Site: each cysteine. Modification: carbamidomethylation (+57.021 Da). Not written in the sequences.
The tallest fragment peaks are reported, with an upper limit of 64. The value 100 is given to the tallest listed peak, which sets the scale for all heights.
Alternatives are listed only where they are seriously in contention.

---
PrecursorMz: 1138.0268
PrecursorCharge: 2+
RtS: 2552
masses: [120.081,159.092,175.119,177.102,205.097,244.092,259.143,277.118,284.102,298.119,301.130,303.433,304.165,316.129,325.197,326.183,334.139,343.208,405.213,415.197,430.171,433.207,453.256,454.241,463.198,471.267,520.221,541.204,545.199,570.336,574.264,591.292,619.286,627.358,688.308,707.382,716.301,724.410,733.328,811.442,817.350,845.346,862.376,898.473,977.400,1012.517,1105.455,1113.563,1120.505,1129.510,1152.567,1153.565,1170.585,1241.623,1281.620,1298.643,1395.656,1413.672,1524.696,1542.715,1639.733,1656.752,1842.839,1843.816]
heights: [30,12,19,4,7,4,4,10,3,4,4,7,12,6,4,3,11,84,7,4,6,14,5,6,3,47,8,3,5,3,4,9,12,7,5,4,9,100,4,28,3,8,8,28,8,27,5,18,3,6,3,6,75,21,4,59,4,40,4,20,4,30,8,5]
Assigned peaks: 175.119: y(1); 343.208: y(3); 471.267: y(4); 570.336: y(5); 627.358: y(6); 724.410: y(7); 811.442: y(8); 898.473: y(9); 1012.517: y(10); 1113.563: y(11); 1170.585: y(12); 1241.623: y(13); 1298.643: y(14); 1413.672: y(15); 1542.715: y(16); 1656.752: y(17); 1842.839: y(18); 304.165: b(3); 433.207: b(4); 619.286: b(5); 733.328: b(6); 862.376: b(7); 977.400: b(8); 1105.455: b(10); 325.197: y(3)-H2O; 326.183: y(3)-NH3; 453.256: y(4)-H2O; 454.241: y(4)-NH3; 707.382: y(7)-NH3; 1152.567: y(12)-H2O; 1153.565: y(12)-NH3; 1281.620: y(14)-NH3; 1395.656: y(15)-H2O; 1524.696: y(16)-H2O; 1639.733: y(17)-NH3; 415.197: b(4)-H2O; 716.301: b(6)-NH3; 845.346: b(7)-NH3; 405.213: a(4); 591.292: a(5); 1129.510: precursor-NH3(2+); 177.102: GF-CO internal; 205.097: GF internal; 244.092: NE internal; 277.118: FE internal; 298.119: EW-H2O internal; 301.130: WN internal; 316.129: EW internal; 334.139: GFE internal; 430.171: EWN internal; 463.198: FEW internal; 520.221: GFEW internal; 545.199: WNED internal; 120.081: imm. F; 159.092: imm. W
First choice: VGFEWNEDGAGTNSSPGVQPAR
Estimated probability: 0.99
Mods: none
Formula: C97H143N29O35
Theoretical neutral mass: 2274.0301 Da
Error: +3.9 ppm
Bonds covered: 18 of 21
From protein: Pigment epithelium-derived factor (SERPINF1, Q95121)
Species: Bos taurus
Stretches of unproven order: V1-F3, P20-A21

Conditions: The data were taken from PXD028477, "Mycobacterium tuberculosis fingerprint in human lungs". The study's record names Homo sapiens and Mycobacterium tuberculosis H37Rv. Sample details: material: exhaled breath condensate; extract: total protein, trypsin digest. Proteins were proteolysed with trypsin. The spectra were recorded on Q Exactive HF-X.